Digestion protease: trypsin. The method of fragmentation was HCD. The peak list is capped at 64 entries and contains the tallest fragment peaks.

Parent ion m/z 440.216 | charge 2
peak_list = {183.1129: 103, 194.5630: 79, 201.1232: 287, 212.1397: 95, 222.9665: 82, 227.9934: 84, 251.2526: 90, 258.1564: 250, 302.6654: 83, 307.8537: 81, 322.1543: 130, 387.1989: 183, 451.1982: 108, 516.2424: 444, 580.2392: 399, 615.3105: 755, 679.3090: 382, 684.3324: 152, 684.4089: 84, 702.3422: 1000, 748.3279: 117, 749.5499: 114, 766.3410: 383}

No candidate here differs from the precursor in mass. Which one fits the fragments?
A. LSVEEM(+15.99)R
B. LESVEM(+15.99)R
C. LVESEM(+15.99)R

Chosen: A (LSVEEM(+15.99)R). Number of matched b and y ions: 6 for A, 3 for B and 3 for C.

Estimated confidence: 99%
Peak annotations: {"b2-H2O": 183.1129, "b2": 201.1232, "y2-CH4SO": 258.1564, "y2": 322.1543, "y3-CH4SO": 387.1989, "y3": 451.1982, "y4-CH4SO": 516.2424, "y4": 580.2392, "y5-CH4SO": 615.3105, "y5": 679.3090, "y6-CH4SO": 702.3422, "y6-H2O": 748.3279, "y6": 766.3410}